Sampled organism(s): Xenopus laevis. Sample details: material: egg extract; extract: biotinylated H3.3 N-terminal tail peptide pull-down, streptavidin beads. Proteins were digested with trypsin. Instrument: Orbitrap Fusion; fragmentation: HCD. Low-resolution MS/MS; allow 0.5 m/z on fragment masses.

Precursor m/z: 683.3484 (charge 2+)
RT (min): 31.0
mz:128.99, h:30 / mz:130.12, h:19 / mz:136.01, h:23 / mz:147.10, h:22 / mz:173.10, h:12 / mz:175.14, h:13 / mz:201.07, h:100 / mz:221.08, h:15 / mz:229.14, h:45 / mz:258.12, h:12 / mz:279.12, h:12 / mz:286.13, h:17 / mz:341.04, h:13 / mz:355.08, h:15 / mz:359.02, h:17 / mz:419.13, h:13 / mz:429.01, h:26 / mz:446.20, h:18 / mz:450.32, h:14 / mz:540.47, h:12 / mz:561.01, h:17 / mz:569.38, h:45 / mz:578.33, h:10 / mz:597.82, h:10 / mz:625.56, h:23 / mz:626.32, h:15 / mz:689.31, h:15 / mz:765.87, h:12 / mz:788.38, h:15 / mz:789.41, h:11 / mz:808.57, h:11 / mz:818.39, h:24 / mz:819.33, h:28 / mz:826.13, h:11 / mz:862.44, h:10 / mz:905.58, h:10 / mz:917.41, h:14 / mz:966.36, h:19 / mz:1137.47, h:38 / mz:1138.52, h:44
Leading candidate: DIGYEVKDVAEK
Match confidence: near certain, 99%
PTMs: none; Theoretical neutral mass: 1364.6824 Da; Precursor mass error: -0.1 ppm; Order not fixed by the main ion series: D1-I2, K7-D8, V9-E11
Matched peaks:
201.07: a2
569.38: y10^2+
229.14: b2
1137.47: y10
128.99: y1-H2O
136.01: immonium Y
147.10: y1
446.20: y4
286.13: b3
788.38: y7
689.31: y6
450.32: y8-H2O^2+
917.41: y8
258.12: a3 or y2-H2O
578.33: b5